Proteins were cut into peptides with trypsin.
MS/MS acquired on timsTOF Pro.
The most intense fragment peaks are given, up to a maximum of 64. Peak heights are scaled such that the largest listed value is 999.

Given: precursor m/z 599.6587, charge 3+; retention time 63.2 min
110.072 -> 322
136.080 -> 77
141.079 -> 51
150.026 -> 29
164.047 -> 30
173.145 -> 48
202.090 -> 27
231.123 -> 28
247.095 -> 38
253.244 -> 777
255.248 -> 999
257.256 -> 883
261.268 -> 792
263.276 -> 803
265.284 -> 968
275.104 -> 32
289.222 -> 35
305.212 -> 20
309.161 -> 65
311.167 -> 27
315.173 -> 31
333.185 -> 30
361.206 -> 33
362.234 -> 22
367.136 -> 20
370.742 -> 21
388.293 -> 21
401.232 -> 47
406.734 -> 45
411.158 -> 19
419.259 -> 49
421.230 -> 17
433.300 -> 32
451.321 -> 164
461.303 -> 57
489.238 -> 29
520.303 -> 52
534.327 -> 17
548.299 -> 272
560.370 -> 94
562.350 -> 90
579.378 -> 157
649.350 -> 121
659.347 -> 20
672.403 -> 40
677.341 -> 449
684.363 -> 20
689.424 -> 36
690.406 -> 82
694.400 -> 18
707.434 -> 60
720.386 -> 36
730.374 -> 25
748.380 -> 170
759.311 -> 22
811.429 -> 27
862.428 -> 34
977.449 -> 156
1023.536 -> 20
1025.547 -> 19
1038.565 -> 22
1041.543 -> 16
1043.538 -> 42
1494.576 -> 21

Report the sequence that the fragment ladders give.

Since the precursor at m/z 599.6587 has charge 3+, its neutral mass is 1795.954 Da.

Here is the y series, read from the C-terminus and starting from water plus a proton (19.018):
y1 451.321: +432.303 = K(+304.21)
y2 579.378: +128.057 = Q
y3 707.434: +128.056 = Q
Remaining mass between the last y ion and MH+: 1089.53 = a gap (residues unknown)

Beginning at a proton (1.007), read the b ions from the N-terminus:
b1 362.234: +361.227 = G with the terminal +304.21
b2 419.259: +57.025 = G
b3 548.299: +129.040 = E
b4 677.341: +129.042 = E
b5 748.380: +71.039 = A
b6 862.428: +114.048 = N
b7 977.449: +115.021 = D

Joining the ladders at b 977.449 and y 707.434: 113.09 = L/I

For the matched peptide, (tmtpro)-GGEEANDLQQK(tmtpro), the calculated mass is 1795.956 Da. The masses do not tell L from I, so that choice is not read from the ladders.

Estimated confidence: 99%
What each peak is:
451.321 y1
579.378 y2
707.434 y3
362.234 b1
419.259 b2
548.299 b3
677.341 b4
748.380 b5
862.428 b6
977.449 b7
562.350 y2-NH3
689.424 y3-H2O
690.406 y3-NH3
730.374 b5-H2O
520.303 a3
649.350 a4
720.386 a5
305.212 tag ion